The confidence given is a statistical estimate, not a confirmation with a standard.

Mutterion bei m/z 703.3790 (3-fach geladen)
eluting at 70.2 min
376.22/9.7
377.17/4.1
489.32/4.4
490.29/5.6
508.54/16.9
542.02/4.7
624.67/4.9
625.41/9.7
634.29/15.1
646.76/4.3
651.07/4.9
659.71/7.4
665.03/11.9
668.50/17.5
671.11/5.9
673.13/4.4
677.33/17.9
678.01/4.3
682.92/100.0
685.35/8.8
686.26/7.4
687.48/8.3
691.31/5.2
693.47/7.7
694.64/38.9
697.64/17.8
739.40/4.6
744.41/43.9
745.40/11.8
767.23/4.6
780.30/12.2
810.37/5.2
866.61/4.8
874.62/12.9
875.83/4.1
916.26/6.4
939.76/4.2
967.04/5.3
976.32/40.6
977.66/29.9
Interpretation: (tmt)-MSQGFPSERDPSALK(tmt) (0.99)
Mods: a TMT 6/10/11-plex tag on the N-terminus and a TMT 6/10/11-plex tag on K15
Elemental formula: C86[13C]8H152N22[15N]2O28S
Monoisotopic mass: 2107.1138 Da
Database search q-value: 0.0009
Measured neutral mass: 2107.115 Da
Residues the ladder does not order: S2-F5, P6-E8, P11-A13
Peaks accounted for: 376.22 = y1, 489.32 = y2, 744.41 = y5, 508.54 = y7(2+), 665.03 = y10(2+), 874.62 = y14(2+), 780.30 = b5, 625.41 = b9(2+), 682.92 = b10(2+), 810.37 = b13(2+), 697.64 = prec-18(3+), 745.40 = y5 M+1

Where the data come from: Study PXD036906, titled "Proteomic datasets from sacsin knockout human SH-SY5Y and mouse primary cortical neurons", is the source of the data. Sample source (organism): Mus musculus. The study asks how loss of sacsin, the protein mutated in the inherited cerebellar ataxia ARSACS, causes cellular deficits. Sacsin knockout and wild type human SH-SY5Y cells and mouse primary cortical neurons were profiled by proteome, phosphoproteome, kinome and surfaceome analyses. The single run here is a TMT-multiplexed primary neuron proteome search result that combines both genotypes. The peptides result from digestion with trypsin. The fragmentation method was CID. Fragment masses are of low resolution, good to about 0.5 m/z.